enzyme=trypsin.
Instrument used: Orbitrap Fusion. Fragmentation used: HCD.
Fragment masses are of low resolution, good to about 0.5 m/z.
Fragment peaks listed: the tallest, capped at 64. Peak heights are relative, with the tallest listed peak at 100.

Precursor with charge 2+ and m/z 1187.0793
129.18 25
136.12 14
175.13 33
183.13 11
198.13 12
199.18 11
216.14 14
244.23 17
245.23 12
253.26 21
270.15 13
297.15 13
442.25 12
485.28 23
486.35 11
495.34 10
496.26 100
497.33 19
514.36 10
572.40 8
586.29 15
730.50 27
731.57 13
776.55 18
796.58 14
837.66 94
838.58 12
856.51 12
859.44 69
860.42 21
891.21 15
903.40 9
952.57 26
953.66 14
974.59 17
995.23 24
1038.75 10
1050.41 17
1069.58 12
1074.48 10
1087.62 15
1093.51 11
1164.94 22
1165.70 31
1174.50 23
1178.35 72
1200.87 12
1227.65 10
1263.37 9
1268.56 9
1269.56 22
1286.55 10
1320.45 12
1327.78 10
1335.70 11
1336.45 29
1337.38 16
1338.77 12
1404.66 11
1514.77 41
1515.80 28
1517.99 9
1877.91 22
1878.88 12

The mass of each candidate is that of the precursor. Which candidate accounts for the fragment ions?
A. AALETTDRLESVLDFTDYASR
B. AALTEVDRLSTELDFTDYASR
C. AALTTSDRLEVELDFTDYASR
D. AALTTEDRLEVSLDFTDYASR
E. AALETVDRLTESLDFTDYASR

E (AALETVDRLTESLDFTDYASR).

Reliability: almost certain
Ions assigned: 175.13 y1 | 496.26 y4 | 859.44 y7 | 1087.62 y9 | 1174.50 y10 | 1404.66 y12 | 837.66 y14++ | 995.23 y17++ | 856.51 b8 | 1514.77 b14 | 1877.91 b17 | 244.23 y2-H2O | 1069.58 y9-H2O | 952.57 b9-NH3 | 1268.56 b12-H2O | 1269.56 b12-NH3 | 1286.55 y11-NH3 or b12 | 1178.35 precursor-H2O++ | 136.12 immonium Y | 497.33 y4 M+1 | 860.42 y7 M+1 | 953.66 b9-NH3 M+1 | 1515.80 b14 M+1 | 1878.88 b17 M+1